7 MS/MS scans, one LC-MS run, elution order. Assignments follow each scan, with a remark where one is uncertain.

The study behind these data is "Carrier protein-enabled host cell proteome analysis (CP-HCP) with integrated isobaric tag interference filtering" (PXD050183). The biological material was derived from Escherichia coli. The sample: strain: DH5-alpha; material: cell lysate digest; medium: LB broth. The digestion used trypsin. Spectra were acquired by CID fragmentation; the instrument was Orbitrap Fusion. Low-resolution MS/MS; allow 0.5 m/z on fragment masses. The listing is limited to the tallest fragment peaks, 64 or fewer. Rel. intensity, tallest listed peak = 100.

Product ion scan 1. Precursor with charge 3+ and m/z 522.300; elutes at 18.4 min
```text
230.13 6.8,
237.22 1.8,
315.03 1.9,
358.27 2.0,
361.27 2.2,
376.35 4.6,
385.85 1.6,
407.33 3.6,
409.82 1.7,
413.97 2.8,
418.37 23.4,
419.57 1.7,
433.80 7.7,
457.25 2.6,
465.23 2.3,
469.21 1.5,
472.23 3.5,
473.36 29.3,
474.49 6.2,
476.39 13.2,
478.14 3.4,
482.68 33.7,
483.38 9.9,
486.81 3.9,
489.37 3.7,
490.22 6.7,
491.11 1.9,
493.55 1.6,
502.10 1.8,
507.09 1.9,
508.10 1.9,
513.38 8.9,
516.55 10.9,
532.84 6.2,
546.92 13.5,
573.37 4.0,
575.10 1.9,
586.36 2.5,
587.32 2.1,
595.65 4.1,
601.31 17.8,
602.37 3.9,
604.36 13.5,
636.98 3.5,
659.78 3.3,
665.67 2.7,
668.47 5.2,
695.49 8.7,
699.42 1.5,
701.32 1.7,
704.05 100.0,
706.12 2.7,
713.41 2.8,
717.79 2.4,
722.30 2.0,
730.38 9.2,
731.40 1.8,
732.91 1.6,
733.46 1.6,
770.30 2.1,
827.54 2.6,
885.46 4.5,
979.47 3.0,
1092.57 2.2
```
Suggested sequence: (tmt)-QNEENLLPK(tmt), carrying a sodium ion in place of a proton (+21.982 Da) at an undetermined site (probable, 90%)
Measured neutral mass: 1563.878 Da
Fragment ions:
```text
230.13 6.8 = n/a,
237.22 1.8 = n/a,
315.03 1.9 = n/a,
358.27 2.0 = n/a,
361.27 2.2 = n/a,
376.35 4.6 = y1,
385.85 1.6 = n/a,
407.33 3.6 = y5++,
409.82 1.7 = n/a,
413.97 2.8 = n/a,
418.37 23.4 = n/a,
419.57 1.7 = n/a,
433.80 7.7 = b5++,
457.25 2.6 = n/a,
465.23 2.3 = n/a,
469.21 1.5 = n/a,
472.23 3.5 = b2,
473.36 29.3 = y2,
474.49 6.2 = y2 isotope,
476.39 13.2 = n/a,
478.14 3.4 = n/a,
482.68 33.7 = y6++,
483.38 9.9 = n/a,
486.81 3.9 = n/a,
489.37 3.7 = n/a,
490.22 6.7 = b6++,
491.11 1.9 = n/a,
493.55 1.6 = n/a,
502.10 1.8 = n/a,
507.09 1.9 = n/a,
508.10 1.9 = n/a,
513.38 8.9 = n/a,
516.55 10.9 = precursor-H2O+++,
532.84 6.2 = n/a,
546.92 13.5 = b7++,
573.37 4.0 = a3,
575.10 1.9 = n/a,
586.36 2.5 = n/a,
587.32 2.1 = n/a,
595.65 4.1 = n/a,
601.31 17.8 = b3,
602.37 3.9 = b3 isotope,
604.36 13.5 = y8++,
636.98 3.5 = n/a,
659.78 3.3 = n/a,
665.67 2.7 = n/a,
668.47 5.2 = n/a,
695.49 8.7 = n/a,
699.42 1.5 = n/a,
701.32 1.7 = n/a,
704.05 100.0 = n/a,
706.12 2.7 = n/a,
713.41 2.8 = n/a,
717.79 2.4 = n/a,
722.30 2.0 = n/a,
730.38 9.2 = n/a,
731.40 1.8 = n/a,
732.91 1.6 = n/a,
733.46 1.6 = n/a,
770.30 2.1 = n/a,
827.54 2.6 = n/a,
885.46 4.5 = n/a,
979.47 3.0 = b6,
1092.57 2.2 = b7
```

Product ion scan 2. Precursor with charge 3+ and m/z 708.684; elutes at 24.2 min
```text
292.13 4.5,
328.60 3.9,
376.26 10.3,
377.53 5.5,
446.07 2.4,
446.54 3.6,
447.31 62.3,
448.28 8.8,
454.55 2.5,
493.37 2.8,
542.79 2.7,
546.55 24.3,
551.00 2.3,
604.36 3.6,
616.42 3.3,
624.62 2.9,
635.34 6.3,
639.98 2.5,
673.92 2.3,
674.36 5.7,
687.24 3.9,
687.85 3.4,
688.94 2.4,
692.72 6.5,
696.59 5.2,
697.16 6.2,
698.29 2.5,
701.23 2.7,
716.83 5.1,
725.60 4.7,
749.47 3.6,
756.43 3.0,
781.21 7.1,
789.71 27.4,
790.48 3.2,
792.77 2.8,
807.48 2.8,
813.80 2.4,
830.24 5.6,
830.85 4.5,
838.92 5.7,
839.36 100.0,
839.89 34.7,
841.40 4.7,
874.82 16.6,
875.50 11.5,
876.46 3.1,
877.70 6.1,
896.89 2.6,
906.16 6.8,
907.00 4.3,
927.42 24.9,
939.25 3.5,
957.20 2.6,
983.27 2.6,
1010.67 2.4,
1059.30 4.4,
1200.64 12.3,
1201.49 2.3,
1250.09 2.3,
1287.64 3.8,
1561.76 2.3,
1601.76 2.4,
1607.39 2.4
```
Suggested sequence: FSGNYGNMTEVSYQVAK(tmt) (confident, 99%)
Monoisotopic mass: 2123.0196 Da | Measured neutral mass: 2123.030 Da | Order not fixed by the main ion series: F1-G3, N4-V11
Fragment ions:
```text
292.13 4.5 = b3,
328.60 3.9 = n/a,
376.26 10.3 = y1,
377.53 5.5 = n/a,
446.07 2.4 = n/a,
446.54 3.6 = n/a,
447.31 62.3 = y2,
448.28 8.8 = y2 isotope,
454.55 2.5 = n/a,
493.37 2.8 = n/a,
542.79 2.7 = n/a,
546.55 24.3 = y3,
551.00 2.3 = n/a,
604.36 3.6 = n/a,
616.42 3.3 = n/a,
624.62 2.9 = n/a,
635.34 6.3 = n/a,
639.98 2.5 = n/a,
673.92 2.3 = n/a,
674.36 5.7 = y4,
687.24 3.9 = n/a,
687.85 3.4 = n/a,
688.94 2.4 = n/a,
692.72 6.5 = n/a,
696.59 5.2 = n/a,
697.16 6.2 = n/a,
698.29 2.5 = n/a,
701.23 2.7 = n/a,
716.83 5.1 = n/a,
725.60 4.7 = n/a,
749.47 3.6 = n/a,
756.43 3.0 = n/a,
781.21 7.1 = n/a,
789.71 27.4 = b14++,
790.48 3.2 = n/a,
792.77 2.8 = n/a,
807.48 2.8 = n/a,
813.80 2.4 = n/a,
830.24 5.6 = n/a,
830.85 4.5 = n/a,
838.92 5.7 = n/a,
839.36 100.0 = b15++,
839.89 34.7 = n/a,
841.40 4.7 = n/a,
874.82 16.6 = b16++,
875.50 11.5 = n/a,
876.46 3.1 = n/a,
877.70 6.1 = n/a,
896.89 2.6 = n/a,
906.16 6.8 = n/a,
907.00 4.3 = n/a,
927.42 24.9 = n/a,
939.25 3.5 = n/a,
957.20 2.6 = n/a,
983.27 2.6 = n/a,
1010.67 2.4 = n/a,
1059.30 4.4 = n/a,
1200.64 12.3 = b11,
1201.49 2.3 = b11 isotope,
1250.09 2.3 = n/a,
1287.64 3.8 = b12,
1561.76 2.3 = n/a,
1601.76 2.4 = n/a,
1607.39 2.4 = n/a
```

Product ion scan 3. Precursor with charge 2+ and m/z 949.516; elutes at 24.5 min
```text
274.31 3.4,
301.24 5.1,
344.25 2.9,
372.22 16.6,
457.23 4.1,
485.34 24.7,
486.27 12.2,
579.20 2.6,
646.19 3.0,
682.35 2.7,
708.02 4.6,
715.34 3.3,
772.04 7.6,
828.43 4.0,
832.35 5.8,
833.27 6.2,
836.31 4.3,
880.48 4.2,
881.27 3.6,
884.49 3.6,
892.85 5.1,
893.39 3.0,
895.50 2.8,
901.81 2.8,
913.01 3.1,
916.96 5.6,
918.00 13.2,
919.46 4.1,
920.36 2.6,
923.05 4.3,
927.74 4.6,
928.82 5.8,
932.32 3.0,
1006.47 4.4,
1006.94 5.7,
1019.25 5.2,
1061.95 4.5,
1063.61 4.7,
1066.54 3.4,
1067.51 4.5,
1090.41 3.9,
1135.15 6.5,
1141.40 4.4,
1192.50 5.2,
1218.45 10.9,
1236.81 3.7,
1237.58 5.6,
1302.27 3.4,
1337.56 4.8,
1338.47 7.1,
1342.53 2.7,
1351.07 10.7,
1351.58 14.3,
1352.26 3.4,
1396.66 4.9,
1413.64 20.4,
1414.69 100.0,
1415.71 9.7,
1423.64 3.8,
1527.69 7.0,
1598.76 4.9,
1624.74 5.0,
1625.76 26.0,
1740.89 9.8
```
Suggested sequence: (tmt)-AAIPVGAAGEGIGESDVR (likely, 80%)
Measured neutral mass: 1897.017 Da
Fragment ions:
```text
274.31 3.4 = y2,
301.24 5.1 = b1,
344.25 2.9 = a2,
372.22 16.6 = b2,
457.23 4.1 = a3,
485.34 24.7 = b3,
486.27 12.2 = n/a,
579.20 2.6 = n/a,
646.19 3.0 = n/a,
682.35 2.7 = n/a,
708.02 4.6 = n/a,
715.34 3.3 = n/a,
772.04 7.6 = n/a,
828.43 4.0 = n/a,
832.35 5.8 = y8,
833.27 6.2 = n/a,
836.31 4.3 = n/a,
880.48 4.2 = b8,
881.27 3.6 = n/a,
884.49 3.6 = n/a,
892.85 5.1 = n/a,
893.39 3.0 = n/a,
895.50 2.8 = n/a,
901.81 2.8 = n/a,
913.01 3.1 = n/a,
916.96 5.6 = n/a,
918.00 13.2 = n/a,
919.46 4.1 = b9-H2O,
920.36 2.6 = b9-H2O isotope,
923.05 4.3 = n/a,
927.74 4.6 = n/a,
928.82 5.8 = n/a,
932.32 3.0 = n/a,
1006.47 4.4 = n/a,
1006.94 5.7 = n/a,
1019.25 5.2 = n/a,
1061.95 4.5 = n/a,
1063.61 4.7 = n/a,
1066.54 3.4 = b10,
1067.51 4.5 = n/a,
1090.41 3.9 = n/a,
1135.15 6.5 = n/a,
1141.40 4.4 = n/a,
1192.50 5.2 = n/a,
1218.45 10.9 = b12-H2O,
1236.81 3.7 = b12,
1237.58 5.6 = n/a,
1302.27 3.4 = n/a,
1337.56 4.8 = n/a,
1338.47 7.1 = n/a,
1342.53 2.7 = n/a,
1351.07 10.7 = n/a,
1351.58 14.3 = n/a,
1352.26 3.4 = n/a,
1396.66 4.9 = y15-NH3,
1413.64 20.4 = y15,
1414.69 100.0 = n/a,
1415.71 9.7 = n/a,
1423.64 3.8 = n/a,
1527.69 7.0 = n/a,
1598.76 4.9 = n/a,
1624.74 5.0 = b16,
1625.76 26.0 = n/a,
1740.89 9.8 = n/a
```

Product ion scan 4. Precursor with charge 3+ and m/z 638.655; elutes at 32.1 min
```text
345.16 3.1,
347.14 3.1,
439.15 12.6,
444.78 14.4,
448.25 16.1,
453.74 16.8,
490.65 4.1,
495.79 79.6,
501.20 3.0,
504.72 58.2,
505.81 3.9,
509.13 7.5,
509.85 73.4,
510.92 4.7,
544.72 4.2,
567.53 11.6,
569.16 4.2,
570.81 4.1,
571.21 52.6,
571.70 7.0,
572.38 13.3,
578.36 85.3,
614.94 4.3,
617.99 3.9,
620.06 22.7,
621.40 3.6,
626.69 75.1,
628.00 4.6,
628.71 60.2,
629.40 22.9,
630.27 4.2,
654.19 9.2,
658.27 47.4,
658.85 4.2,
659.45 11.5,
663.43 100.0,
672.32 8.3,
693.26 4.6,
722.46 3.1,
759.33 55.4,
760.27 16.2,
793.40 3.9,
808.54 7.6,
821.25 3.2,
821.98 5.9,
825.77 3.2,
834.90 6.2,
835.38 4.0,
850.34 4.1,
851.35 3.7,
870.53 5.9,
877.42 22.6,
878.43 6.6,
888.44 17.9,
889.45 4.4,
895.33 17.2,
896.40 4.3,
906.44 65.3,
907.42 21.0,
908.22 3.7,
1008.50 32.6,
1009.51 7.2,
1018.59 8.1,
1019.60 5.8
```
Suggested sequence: (tmt)-N(deam)GYQDSLFTSPEVAR (probable, 85%) or (tmt)-NGYQ(deam)DSLFTSPEVAR (unlikely, 10%)
The fragments leave the site open.
Monoisotopic mass: 1912.9370 Da | Measured neutral mass: 1912.943 Da | Order not fixed by the main ion series: N1-Q4, D5-S6, P11-V13, A14-R15
Fragment ions, assuming the first:
```text
345.16 3.1 = n/a,
347.14 3.1 = n/a,
439.15 12.6 = n/a,
444.78 14.4 = y8-H2O++,
448.25 16.1 = b6++,
453.74 16.8 = y8++,
490.65 4.1 = n/a,
495.79 79.6 = b7-H2O++,
501.20 3.0 = n/a,
504.72 58.2 = b7++,
505.81 3.9 = n/a,
509.13 7.5 = n/a,
509.85 73.4 = n/a,
510.92 4.7 = n/a,
544.72 4.2 = n/a,
567.53 11.6 = n/a,
569.16 4.2 = n/a,
570.81 4.1 = n/a,
571.21 52.6 = y5,
571.70 7.0 = n/a,
572.38 13.3 = n/a,
578.36 85.3 = b8++,
614.94 4.3 = n/a,
617.99 3.9 = n/a,
620.06 22.7 = n/a,
621.40 3.6 = n/a,
626.69 75.1 = n/a,
628.00 4.6 = n/a,
628.71 60.2 = b9++,
629.40 22.9 = n/a,
630.27 4.2 = n/a,
654.19 9.2 = n/a,
658.27 47.4 = y6,
658.85 4.2 = n/a,
659.45 11.5 = n/a,
663.43 100.0 = b10-H2O++,
672.32 8.3 = b10++,
693.26 4.6 = b4,
722.46 3.1 = n/a,
759.33 55.4 = y7,
760.27 16.2 = y7 isotope,
793.40 3.9 = n/a,
808.54 7.6 = n/a,
821.25 3.2 = n/a,
821.98 5.9 = n/a,
825.77 3.2 = n/a,
834.90 6.2 = b13++,
835.38 4.0 = n/a,
850.34 4.1 = n/a,
851.35 3.7 = n/a,
870.53 5.9 = n/a,
877.42 22.6 = b6-H2O,
878.43 6.6 = b6-H2O isotope,
888.44 17.9 = y8-H2O,
889.45 4.4 = y8-H2O isotope,
895.33 17.2 = b6,
896.40 4.3 = b6 isotope,
906.44 65.3 = y8,
907.42 21.0 = y8 isotope,
908.22 3.7 = n/a,
1008.50 32.6 = b7,
1009.51 7.2 = b7 isotope,
1018.59 8.1 = n/a,
1019.60 5.8 = n/a
```

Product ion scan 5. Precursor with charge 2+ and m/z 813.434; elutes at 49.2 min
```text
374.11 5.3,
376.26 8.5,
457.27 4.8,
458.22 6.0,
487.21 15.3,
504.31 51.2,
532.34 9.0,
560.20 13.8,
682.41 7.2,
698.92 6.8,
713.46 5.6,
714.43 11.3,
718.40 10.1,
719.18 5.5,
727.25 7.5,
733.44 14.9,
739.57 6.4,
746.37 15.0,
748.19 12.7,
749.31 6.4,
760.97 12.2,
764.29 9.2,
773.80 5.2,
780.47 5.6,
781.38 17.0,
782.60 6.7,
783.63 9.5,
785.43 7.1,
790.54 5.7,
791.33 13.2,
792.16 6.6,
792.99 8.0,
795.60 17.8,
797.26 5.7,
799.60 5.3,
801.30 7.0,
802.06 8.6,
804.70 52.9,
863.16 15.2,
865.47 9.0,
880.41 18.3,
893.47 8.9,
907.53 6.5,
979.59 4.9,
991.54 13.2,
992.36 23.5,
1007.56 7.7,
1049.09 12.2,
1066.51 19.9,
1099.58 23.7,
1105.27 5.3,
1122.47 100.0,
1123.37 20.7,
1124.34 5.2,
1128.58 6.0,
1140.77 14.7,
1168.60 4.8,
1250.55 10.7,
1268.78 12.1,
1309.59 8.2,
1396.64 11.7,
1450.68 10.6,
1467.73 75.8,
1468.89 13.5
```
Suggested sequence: (tmt)-SGWWFNDQK(tmt) (confident, 99%)
Monoisotopic mass: 1624.8404 Da | Measured neutral mass: 1624.853 Da | Cleavage: one end was not made by the enzyme | Order not fixed by the main ion series: none
Fragment ions:
```text
374.11 5.3 = b2,
376.26 8.5 = y1,
457.27 4.8 = n/a,
458.22 6.0 = n/a,
487.21 15.3 = y2-NH3,
504.31 51.2 = y2,
532.34 9.0 = a3,
560.20 13.8 = b3,
682.41 7.2 = n/a,
698.92 6.8 = n/a,
713.46 5.6 = n/a,
714.43 11.3 = n/a,
718.40 10.1 = a4,
719.18 5.5 = n/a,
727.25 7.5 = n/a,
733.44 14.9 = y4,
739.57 6.4 = n/a,
746.37 15.0 = b4,
748.19 12.7 = n/a,
749.31 6.4 = n/a,
760.97 12.2 = n/a,
764.29 9.2 = n/a,
773.80 5.2 = n/a,
780.47 5.6 = n/a,
781.38 17.0 = n/a,
782.60 6.7 = n/a,
783.63 9.5 = n/a,
785.43 7.1 = n/a,
790.54 5.7 = n/a,
791.33 13.2 = n/a,
792.16 6.6 = n/a,
792.99 8.0 = n/a,
795.60 17.8 = n/a,
797.26 5.7 = n/a,
799.60 5.3 = n/a,
801.30 7.0 = n/a,
802.06 8.6 = n/a,
804.70 52.9 = precursor-H2O++,
863.16 15.2 = n/a,
865.47 9.0 = a5,
880.41 18.3 = y5,
893.47 8.9 = b5,
907.53 6.5 = n/a,
979.59 4.9 = n/a,
991.54 13.2 = n/a,
992.36 23.5 = n/a,
1007.56 7.7 = b6,
1049.09 12.2 = n/a,
1066.51 19.9 = y6,
1099.58 23.7 = n/a,
1105.27 5.3 = n/a,
1122.47 100.0 = b7,
1123.37 20.7 = b7 isotope,
1124.34 5.2 = n/a,
1128.58 6.0 = n/a,
1140.77 14.7 = n/a,
1168.60 4.8 = n/a,
1250.55 10.7 = b8,
1268.78 12.1 = n/a,
1309.59 8.2 = y8,
1396.64 11.7 = n/a,
1450.68 10.6 = n/a,
1467.73 75.8 = n/a,
1468.89 13.5 = n/a
```

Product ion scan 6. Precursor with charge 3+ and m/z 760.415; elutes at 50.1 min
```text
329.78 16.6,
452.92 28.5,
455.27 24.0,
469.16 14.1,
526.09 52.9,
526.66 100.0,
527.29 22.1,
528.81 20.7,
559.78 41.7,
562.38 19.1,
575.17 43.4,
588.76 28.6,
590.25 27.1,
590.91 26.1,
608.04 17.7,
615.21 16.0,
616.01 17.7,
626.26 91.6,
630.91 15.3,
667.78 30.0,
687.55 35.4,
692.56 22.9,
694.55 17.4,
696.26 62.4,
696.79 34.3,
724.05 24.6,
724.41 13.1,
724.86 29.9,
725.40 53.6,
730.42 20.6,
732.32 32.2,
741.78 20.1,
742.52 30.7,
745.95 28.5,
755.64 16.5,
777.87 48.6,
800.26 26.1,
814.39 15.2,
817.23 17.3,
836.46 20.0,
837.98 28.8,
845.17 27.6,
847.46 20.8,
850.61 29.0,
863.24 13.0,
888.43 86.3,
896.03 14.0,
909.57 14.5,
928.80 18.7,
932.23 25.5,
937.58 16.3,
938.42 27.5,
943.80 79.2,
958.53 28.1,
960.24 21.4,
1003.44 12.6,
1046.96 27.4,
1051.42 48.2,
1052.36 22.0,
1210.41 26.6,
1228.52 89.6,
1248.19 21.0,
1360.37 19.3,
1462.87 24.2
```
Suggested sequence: (tmt)-VGGFPLHNPQDYVYSK(tmt) (confident, 99%)
Monoisotopic mass: 2278.2152 Da | Measured neutral mass: 2278.223 Da | Cleavage: one end was not made by the enzyme | Order not fixed by the main ion series: V1-F4, P5-L6, Y14-K16
Fragment ions:
```text
329.78 16.6 = n/a,
452.92 28.5 = n/a,
455.27 24.0 = n/a,
469.16 14.1 = b7++,
526.09 52.9 = n/a,
526.66 100.0 = b8++,
527.29 22.1 = n/a,
528.81 20.7 = n/a,
559.78 41.7 = n/a,
562.38 19.1 = n/a,
575.17 43.4 = b9++,
588.76 28.6 = n/a,
590.25 27.1 = b4,
590.91 26.1 = n/a,
608.04 17.7 = n/a,
615.21 16.0 = y8++,
616.01 17.7 = n/a,
626.26 91.6 = y3,
630.91 15.3 = n/a,
667.78 30.0 = n/a,
687.55 35.4 = n/a,
692.56 22.9 = n/a,
694.55 17.4 = n/a,
696.26 62.4 = b11++,
696.79 34.3 = n/a,
724.05 24.6 = n/a,
724.41 13.1 = n/a,
724.86 29.9 = n/a,
725.40 53.6 = y4,
730.42 20.6 = n/a,
732.32 32.2 = n/a,
741.78 20.1 = n/a,
742.52 30.7 = n/a,
745.95 28.5 = n/a,
755.64 16.5 = n/a,
777.87 48.6 = b12++,
800.26 26.1 = b6,
814.39 15.2 = n/a,
817.23 17.3 = n/a,
836.46 20.0 = y12-H2O++,
837.98 28.8 = n/a,
845.17 27.6 = n/a,
847.46 20.8 = n/a,
850.61 29.0 = n/a,
863.24 13.0 = n/a,
888.43 86.3 = y5,
896.03 14.0 = n/a,
909.57 14.5 = n/a,
928.80 18.7 = n/a,
932.23 25.5 = n/a,
937.58 16.3 = b7,
938.42 27.5 = y14-H2O++,
943.80 79.2 = n/a,
958.53 28.1 = n/a,
960.24 21.4 = n/a,
1003.44 12.6 = y6,
1046.96 27.4 = n/a,
1051.42 48.2 = b8,
1052.36 22.0 = b8 isotope,
1210.41 26.6 = n/a,
1228.52 89.6 = y8,
1248.19 21.0 = n/a,
1360.37 19.3 = n/a,
1462.87 24.2 = n/a
```

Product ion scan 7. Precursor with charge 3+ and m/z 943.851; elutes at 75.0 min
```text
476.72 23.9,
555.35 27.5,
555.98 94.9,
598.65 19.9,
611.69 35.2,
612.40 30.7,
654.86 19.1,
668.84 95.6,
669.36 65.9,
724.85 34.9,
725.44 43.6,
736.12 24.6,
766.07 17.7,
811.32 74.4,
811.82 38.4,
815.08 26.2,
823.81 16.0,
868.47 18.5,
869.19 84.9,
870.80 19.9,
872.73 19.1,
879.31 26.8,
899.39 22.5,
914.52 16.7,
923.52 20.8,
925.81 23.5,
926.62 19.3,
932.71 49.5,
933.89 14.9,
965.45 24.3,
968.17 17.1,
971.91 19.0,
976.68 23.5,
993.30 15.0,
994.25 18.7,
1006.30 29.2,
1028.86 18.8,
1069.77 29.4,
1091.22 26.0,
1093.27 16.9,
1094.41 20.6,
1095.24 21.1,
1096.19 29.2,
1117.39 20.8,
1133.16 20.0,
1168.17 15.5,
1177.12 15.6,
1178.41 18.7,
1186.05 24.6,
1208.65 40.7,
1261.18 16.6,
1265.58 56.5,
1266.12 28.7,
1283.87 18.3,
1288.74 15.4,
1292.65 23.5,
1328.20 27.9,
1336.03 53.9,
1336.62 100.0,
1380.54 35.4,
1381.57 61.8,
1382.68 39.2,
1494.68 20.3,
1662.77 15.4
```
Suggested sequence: (tmt)-APK(tmt)PGAELLLGDDESIN(deam)ATMTAR (likely, 70%) or (tmt)-APK(tmt)PGAELLLGDDESINATMTAR selected as M+1 (unlikely, 10%)
The extra dalton could be deamidation or an isotope peak.
Measured neutral mass: 2828.531 Da
Fragment ions, assuming the first:
```text
476.72 23.9 = n/a,
555.35 27.5 = b7++,
555.98 94.9 = n/a,
598.65 19.9 = n/a,
611.69 35.2 = b8++,
612.40 30.7 = n/a,
654.86 19.1 = n/a,
668.84 95.6 = b9++,
669.36 65.9 = n/a,
724.85 34.9 = n/a,
725.44 43.6 = b10++,
736.12 24.6 = n/a,
766.07 17.7 = n/a,
811.32 74.4 = b12++,
811.82 38.4 = y21+++,
815.08 26.2 = n/a,
823.81 16.0 = n/a,
868.47 18.5 = b13++,
869.19 84.9 = n/a,
870.80 19.9 = n/a,
872.73 19.1 = n/a,
879.31 26.8 = n/a,
899.39 22.5 = n/a,
914.52 16.7 = n/a,
923.52 20.8 = n/a,
925.81 23.5 = y17++,
926.62 19.3 = n/a,
932.71 49.5 = n/a,
933.89 14.9 = n/a,
965.45 24.3 = y9,
968.17 17.1 = n/a,
971.91 19.0 = n/a,
976.68 23.5 = b15++,
993.30 15.0 = n/a,
994.25 18.7 = n/a,
1006.30 29.2 = n/a,
1028.86 18.8 = n/a,
1069.77 29.4 = n/a,
1091.22 26.0 = n/a,
1093.27 16.9 = n/a,
1094.41 20.6 = y10,
1095.24 21.1 = n/a,
1096.19 29.2 = n/a,
1117.39 20.8 = n/a,
1133.16 20.0 = n/a,
1168.17 15.5 = n/a,
1177.12 15.6 = b19++,
1178.41 18.7 = n/a,
1186.05 24.6 = n/a,
1208.65 40.7 = n/a,
1261.18 16.6 = n/a,
1265.58 56.5 = y22++,
1266.12 28.7 = n/a,
1283.87 18.3 = b21-H2O++,
1288.74 15.4 = n/a,
1292.65 23.5 = b21++,
1328.20 27.9 = b22++,
1336.03 53.9 = b9,
1336.62 100.0 = n/a,
1380.54 35.4 = n/a,
1381.57 61.8 = y13,
1382.68 39.2 = y13 isotope,
1494.68 20.3 = y14,
1662.77 15.4 = n/a
```